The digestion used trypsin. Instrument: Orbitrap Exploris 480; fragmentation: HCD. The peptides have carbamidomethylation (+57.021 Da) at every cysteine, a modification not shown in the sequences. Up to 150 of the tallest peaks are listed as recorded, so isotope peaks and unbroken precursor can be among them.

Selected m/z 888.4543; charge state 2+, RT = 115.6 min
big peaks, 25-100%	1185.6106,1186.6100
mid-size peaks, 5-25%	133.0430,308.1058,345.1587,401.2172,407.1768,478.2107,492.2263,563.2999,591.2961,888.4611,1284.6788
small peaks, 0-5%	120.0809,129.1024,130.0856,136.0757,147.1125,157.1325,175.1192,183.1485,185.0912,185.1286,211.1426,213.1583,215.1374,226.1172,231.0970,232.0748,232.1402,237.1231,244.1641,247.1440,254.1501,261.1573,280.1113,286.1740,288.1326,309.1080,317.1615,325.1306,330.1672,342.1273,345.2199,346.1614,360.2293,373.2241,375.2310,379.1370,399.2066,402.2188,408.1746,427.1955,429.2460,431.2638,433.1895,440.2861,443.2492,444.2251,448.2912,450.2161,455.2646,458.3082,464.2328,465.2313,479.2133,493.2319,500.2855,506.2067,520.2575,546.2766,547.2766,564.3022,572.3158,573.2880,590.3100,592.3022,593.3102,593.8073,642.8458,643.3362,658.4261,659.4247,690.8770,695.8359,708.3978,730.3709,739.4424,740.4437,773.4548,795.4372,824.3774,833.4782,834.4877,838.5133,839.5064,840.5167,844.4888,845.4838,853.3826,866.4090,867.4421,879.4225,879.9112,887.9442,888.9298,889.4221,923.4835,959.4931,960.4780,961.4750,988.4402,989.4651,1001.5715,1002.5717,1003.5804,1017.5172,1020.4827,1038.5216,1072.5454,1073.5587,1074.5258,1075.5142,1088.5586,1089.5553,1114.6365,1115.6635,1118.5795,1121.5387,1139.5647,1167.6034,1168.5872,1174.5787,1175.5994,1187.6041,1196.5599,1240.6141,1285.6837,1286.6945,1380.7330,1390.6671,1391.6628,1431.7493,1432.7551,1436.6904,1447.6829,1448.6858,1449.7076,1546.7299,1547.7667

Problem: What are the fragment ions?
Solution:
immonium F 120.0809
immonium C(cam) 133.0430
a2+ 157.1325
y1+ 175.1192
b2+ 185.1286
internal VL 213.1583
internal AC 232.0748
y2+ 232.1402
internal FV 247.1440
internal CF-CO 280.1113
internal CF 308.1058
internal CF iso1 309.1080
a3+ 317.1615
internal PED 342.1273
b3+ 345.1587
b3+ iso1 346.1614
internal CFV 407.1768
y4+ 458.3082
a4+ 464.2328
internal ACFV 478.2107
internal ACFV iso1 479.2133
b4+ 492.2263
b4+ iso1 493.2319
a5+ 563.2999
a5+ iso1 564.3022
b5-H2O+ 573.2880
b5+ 591.2961
b5+ iso1 592.3022
y11++ 593.3102
y11++ iso1 593.8073
y12++ 642.8458
y6+ 658.4261
y6+ iso1 659.4247
y7+ 773.4548
y8+ 844.4888
y10+ 1088.5586
y10+ iso1 1089.5553
y11-H2O+ 1167.6034
y11-NH3+ 1168.5872
y11+ 1185.6106
y11+ iso1 1186.6100
y11+ iso2 1187.6041
y12+ 1284.6788
y12+ iso1 1285.6837
y12+ iso2 1286.6945
y13+ 1431.7493
y13+ iso1 1432.7551

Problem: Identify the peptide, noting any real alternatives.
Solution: LACFVPEDADTVLLGR
How sure: 99%

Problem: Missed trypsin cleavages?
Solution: It has none.

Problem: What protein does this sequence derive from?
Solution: Dehydrogenase (RL0097, Q1MN67, Rhizobium johnstonii), residues 726 to 741 (shared; other genes: 1).

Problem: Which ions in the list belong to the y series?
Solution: y1, y2, y4, y6, y7, y8, y10, y11, y12 and y13.